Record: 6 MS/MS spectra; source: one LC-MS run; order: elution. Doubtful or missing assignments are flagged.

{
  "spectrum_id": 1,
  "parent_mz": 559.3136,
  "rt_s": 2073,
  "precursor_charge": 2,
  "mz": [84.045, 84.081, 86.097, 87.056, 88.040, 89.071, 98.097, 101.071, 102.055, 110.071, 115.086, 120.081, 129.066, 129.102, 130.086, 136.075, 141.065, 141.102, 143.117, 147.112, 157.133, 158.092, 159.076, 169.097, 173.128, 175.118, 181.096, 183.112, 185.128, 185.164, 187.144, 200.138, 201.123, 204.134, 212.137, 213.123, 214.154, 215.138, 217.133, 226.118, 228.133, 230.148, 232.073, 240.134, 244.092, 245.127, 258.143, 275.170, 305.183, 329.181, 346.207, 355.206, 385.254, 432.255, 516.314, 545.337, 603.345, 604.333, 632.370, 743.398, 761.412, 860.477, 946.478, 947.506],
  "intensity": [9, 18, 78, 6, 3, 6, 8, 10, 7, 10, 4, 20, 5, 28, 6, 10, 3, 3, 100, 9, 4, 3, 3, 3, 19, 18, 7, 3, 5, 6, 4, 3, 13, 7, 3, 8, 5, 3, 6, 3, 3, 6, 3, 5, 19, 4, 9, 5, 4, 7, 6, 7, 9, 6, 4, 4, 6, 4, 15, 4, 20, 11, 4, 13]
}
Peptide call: (cam)-ISGSLSGLAAGK
How sure: 70%
Observed mass: 1116.613 Da
Identified fragments: 143.117 -> a1+ | 86.097 -> immonium L/I | 129.102 -> y1-H2O+ | 173.128 -> SL-CO internal | 84.081 -> immonium K-NH3 | 947.506 -> y11+ | 201.123 -> SL internal | 860.477 -> y10+ | 101.071 -> AG-CO internal | 147.112 -> y1+ | 258.143 -> b2+ | 204.134 -> y2+ | 329.181 -> y4-NH3+ | 603.345 -> y7+ | 230.148 -> a2+ | 346.207 -> y4+ | 130.086 -> y1-NH3+ | 129.066 -> AG internal | 185.128 -> LA internal | 240.134 -> b2-H2O+ | 275.170 -> y3+ | 157.133 -> LA-CO internal | 516.314 -> y6+ | 183.112 -> SL-H2O internal

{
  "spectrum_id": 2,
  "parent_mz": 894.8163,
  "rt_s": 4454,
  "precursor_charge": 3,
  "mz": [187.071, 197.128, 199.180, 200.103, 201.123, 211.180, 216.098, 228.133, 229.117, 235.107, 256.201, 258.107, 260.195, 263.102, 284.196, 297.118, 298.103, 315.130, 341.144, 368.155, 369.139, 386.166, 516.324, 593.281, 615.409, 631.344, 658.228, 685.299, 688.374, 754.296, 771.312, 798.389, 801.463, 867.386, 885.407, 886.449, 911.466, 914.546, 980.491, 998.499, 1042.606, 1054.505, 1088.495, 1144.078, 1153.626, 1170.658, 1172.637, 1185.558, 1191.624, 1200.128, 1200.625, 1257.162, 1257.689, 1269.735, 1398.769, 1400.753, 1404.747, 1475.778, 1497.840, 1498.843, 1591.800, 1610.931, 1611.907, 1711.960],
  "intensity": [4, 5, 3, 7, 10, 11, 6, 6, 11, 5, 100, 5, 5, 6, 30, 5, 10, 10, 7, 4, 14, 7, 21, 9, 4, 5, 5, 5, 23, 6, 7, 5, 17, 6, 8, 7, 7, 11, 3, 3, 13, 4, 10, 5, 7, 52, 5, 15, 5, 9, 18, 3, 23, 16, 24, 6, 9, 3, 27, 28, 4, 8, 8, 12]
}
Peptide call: (cam)-IILDDNTETIVEVQQLLGDNKVR
How sure: 70%
Observed mass: 2681.427 Da
Identified fragments: 256.201 -> a2+ | 1170.658 -> y10+ | 284.196 -> b2+ | 1498.843 -> y13+ M+1 | 1497.840 -> y13+ | 1398.769 -> y12+ | 688.374 -> y6+ | 516.324 -> y4+ | 1200.625 -> y21++ M+1 | 801.463 -> y7+ | 1269.735 -> y11+ | 1042.606 -> y9+ | 1711.960 -> y15+ | 229.117 -> LD internal | 914.546 -> y8+ | 201.123 -> LD-CO internal | 1200.128 -> y21++ | 1610.931 -> y14+ | 1153.626 -> y10-NH3+ | 228.133 -> VQ internal | 216.098 -> NT internal | 1191.624 -> y21-NH3++ | 631.344 -> y5+ | 1054.505 -> b9-H2O+

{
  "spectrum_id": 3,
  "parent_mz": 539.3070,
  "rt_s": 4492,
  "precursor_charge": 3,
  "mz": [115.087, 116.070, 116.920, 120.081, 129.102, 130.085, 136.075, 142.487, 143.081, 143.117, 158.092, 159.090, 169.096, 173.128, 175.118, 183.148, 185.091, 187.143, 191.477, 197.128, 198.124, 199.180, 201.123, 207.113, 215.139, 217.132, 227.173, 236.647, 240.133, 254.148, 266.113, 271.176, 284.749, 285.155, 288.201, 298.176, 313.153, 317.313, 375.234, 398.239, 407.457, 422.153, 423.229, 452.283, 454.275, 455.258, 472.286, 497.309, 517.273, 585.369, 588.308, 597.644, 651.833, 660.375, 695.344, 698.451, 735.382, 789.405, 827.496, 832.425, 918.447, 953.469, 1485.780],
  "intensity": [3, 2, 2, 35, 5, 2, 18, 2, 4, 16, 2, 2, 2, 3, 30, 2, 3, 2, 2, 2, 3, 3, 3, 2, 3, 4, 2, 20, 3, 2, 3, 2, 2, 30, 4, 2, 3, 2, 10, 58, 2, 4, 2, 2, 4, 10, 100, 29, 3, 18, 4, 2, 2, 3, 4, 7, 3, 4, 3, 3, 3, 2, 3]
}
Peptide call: (cam)-LNLVYEELLPSIR
How sure: 75%
Observed mass: 1614.899 Da
Identified fragments: 472.286 -> y4+ | 398.239 -> b3+ | 285.155 -> b2+ | 175.118 -> y1+ | 497.309 -> b4+ | 236.647 -> y4++ | 585.369 -> y5+ | 136.075 -> immonium Y | 143.117 -> a1+ | 455.258 -> y4-NH3+ | 375.234 -> y3+ | 698.451 -> y6+ | 789.405 -> b6+ | 454.275 -> y4-H2O+ | 288.201 -> y2+ | 422.153 -> YEE internal | 660.375 -> b5+ | 185.091 -> PS internal | 199.180 -> LL-CO internal | 827.496 -> y7+ | 173.128 -> SI-CO internal | 201.123 -> SI internal | 918.447 -> b7+ | 271.176 -> y2-NH3+ | 298.176 -> LPS internal | 227.173 -> LL internal | 158.092 -> y1-NH3+

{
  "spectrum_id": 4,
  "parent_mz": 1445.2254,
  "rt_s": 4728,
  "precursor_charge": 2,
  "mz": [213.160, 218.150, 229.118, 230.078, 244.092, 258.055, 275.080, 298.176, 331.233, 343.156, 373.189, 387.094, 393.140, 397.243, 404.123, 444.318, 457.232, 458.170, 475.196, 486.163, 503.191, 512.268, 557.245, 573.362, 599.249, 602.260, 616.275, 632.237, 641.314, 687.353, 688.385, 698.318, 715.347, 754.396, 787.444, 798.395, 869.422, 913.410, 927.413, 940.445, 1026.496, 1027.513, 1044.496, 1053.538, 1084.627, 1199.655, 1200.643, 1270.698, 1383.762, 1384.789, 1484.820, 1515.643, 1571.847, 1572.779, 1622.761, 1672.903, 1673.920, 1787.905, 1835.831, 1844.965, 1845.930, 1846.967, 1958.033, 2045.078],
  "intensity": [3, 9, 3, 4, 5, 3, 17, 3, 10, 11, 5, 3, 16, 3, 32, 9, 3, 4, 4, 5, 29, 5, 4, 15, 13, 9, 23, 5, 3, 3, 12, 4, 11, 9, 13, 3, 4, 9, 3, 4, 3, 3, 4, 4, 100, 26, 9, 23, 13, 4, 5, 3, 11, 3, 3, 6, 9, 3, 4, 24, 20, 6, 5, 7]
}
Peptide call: IVC(cam)NEVESLGDTSTLADPSIVDELIAK picked at isotope +1
How sure: 99%
Calculated monoisotopic mass: 2887.4372 Da
Observed mass: 2888.436 Da (M+1 peak)
Identified fragments: 1084.627 -> y10+ | 404.123 -> C(cam)NE internal | 503.191 -> VC(cam)NE internal | 1199.655 -> y11+ | 1844.965 -> y18+ | 616.275 -> b5+ | 1270.698 -> y12+ | 275.080 -> C(cam)N internal | 573.362 -> y5+ | 1383.762 -> y13+ | 787.444 -> y7+ | 599.249 -> b5-NH3+ | 688.385 -> y6+ | 1571.847 -> y15+ | 715.347 -> b6+ | 331.233 -> y3+ | 218.150 -> y2+ | 1673.920 -> y16+ M+1 | 444.318 -> y4+ | 913.410 -> b8-H2O+ | 2045.078 -> y20+ | 1672.903 -> y16+ | 373.189 -> b3+ | 244.092 -> NE internal | 512.268 -> PSIVD internal | 1958.033 -> y19+ | 1484.820 -> y14+ | 1044.496 -> b9+ | 698.318 -> b6-NH3+ | 1787.905 -> y17+ | 397.243 -> PSIV internal | 1026.496 -> b9-H2O+ | 641.314 -> PSIVDE internal | 229.118 -> EV internal | 298.176 -> PSI internal | 687.353 -> a6+ | 457.232 -> IVDE internal | 213.160 -> b2+

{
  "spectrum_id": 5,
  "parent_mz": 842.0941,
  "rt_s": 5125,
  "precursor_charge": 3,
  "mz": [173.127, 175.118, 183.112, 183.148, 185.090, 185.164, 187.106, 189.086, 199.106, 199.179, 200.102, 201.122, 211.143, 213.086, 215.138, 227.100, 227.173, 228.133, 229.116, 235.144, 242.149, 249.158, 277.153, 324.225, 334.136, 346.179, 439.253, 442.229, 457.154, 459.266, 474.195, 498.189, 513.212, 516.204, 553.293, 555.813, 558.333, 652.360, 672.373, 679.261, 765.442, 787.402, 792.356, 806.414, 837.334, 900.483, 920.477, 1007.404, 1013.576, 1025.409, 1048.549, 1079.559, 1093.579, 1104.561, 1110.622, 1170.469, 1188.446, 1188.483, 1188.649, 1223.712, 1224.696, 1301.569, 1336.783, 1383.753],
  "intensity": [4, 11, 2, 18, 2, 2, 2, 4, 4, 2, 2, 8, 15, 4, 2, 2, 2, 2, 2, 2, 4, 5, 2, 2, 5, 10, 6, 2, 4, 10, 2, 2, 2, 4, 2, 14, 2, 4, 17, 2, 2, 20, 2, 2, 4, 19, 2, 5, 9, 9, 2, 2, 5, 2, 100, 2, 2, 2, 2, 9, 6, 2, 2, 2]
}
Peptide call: STYSAN(deam)GSGQAYIIPLLDNVIGNR
How sure: 85%
Close rivals: STYSANGSGQ(deam)AYIIPLLDNVIGNR, probability 5%
The fragments leave the site open.
Calculated monoisotopic mass: 2523.2605 Da
Observed mass: 2523.260 Da
Identified fragments (top candidate): 1110.622 -> y10+ | 787.402 -> y7+ | 900.483 -> y8+ | 183.148 -> IP-CO internal | 672.373 -> y6+ | 211.143 -> IP internal | 555.813 -> y10++ | 175.118 -> y1+ | 346.179 -> y3+ | 459.266 -> y4+ | 1223.712 -> y11+ | 1025.409 -> b11+ | 1013.576 -> y9+ | 201.122 -> LD-CO internal | 439.253 -> PLLD internal | 334.136 -> b3-H2O+ | 249.158 -> YI-CO internal | 1007.404 -> b11-H2O+ | 652.360 -> PLLDNV internal | 189.086 -> b2+ | 1170.469 -> b12-H2O+ | 199.179 -> II-CO internal | 553.293 -> PLLDN internal | 1336.783 -> y12+ | 558.333 -> y5+ | 229.116 -> LD internal | 227.173 -> II internal | 277.153 -> YI internal | 1301.569 -> b13+ | 442.229 -> y8-NH3++ | 200.102 -> QA internal | 1188.483 -> b12+ | 324.225 -> IIP internal

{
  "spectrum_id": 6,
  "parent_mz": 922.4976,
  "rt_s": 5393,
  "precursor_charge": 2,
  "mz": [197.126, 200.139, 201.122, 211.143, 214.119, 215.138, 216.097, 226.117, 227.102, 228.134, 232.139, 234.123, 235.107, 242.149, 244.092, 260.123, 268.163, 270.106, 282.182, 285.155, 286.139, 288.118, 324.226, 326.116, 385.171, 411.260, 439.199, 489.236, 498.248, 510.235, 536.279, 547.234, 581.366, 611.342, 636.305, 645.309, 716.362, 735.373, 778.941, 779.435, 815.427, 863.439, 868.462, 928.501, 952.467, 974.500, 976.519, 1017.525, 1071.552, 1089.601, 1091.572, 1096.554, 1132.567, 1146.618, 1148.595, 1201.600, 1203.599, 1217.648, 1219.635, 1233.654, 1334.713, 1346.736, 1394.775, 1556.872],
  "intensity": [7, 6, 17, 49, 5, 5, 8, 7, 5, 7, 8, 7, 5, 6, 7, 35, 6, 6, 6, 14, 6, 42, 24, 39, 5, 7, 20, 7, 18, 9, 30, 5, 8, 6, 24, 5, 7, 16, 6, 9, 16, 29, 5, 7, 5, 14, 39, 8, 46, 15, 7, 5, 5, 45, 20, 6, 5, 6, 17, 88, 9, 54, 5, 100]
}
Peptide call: TE(cam)PILSGLLQVFQEGR
How sure: 45%
Close rivals: (cam)-TEPILSGLLQVFQEGR, probability 25%
The fragments leave the site open.
Observed mass: 1842.981 Da
Identified fragments (top candidate): 1556.872 -> y14+ | 1233.654 -> y11+ | 1346.736 -> y12+ | 211.143 -> PI internal | 1146.618 -> y10+ | 288.118 -> b2+ | 976.519 -> y8+ | 260.123 -> a2+ | 863.439 -> y7+ | 636.305 -> y5+ | 324.226 -> PIL internal | 498.248 -> b4+ | 201.122 -> LS internal | 735.373 -> y6+ | 1089.601 -> y9+ | 232.139 -> y2+ | 581.366 -> PILSGL internal | 411.260 -> PILS internal | 228.134 -> QV internal | 489.236 -> y4+ | 200.139 -> QV-CO internal | 778.941 -> y14++ | 611.342 -> b5+ | 270.106 -> b2-H2O+ | 242.149 -> LQ internal | 385.171 -> b3+ | 868.462 -> b8+

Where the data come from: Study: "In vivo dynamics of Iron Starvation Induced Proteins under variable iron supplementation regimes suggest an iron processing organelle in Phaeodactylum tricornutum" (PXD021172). Taxon: Phaeodactylum tricornutum. Sample conditions: material: cells. Protein cleavage by trypsin. Recorded on Q Exactive Plus.